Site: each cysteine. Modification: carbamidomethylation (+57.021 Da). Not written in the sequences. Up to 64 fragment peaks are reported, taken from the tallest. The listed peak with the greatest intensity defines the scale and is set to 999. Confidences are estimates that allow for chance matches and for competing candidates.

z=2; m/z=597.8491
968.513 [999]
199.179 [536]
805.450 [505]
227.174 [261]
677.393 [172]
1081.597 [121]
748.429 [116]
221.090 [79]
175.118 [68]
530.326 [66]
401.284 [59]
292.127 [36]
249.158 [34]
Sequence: ILYGAFEIIR
Confidence in the match: 99%
Molecular formula: C58H91N13O14
Precursor error: +2.3 ppm
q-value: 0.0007
Peak labels: {"y1": 175.118, "a2": 199.179, "int YG": 221.090, "b2": 227.174, "int YGA": 292.127, "y3": 401.284, "y4": 530.326, "y5": 677.393, "y6": 748.429, "y7": 805.450, "y8": 968.513, "y9": 1081.597}

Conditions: Enzyme: trypsin. For these measurements the instrument was Q Exactive.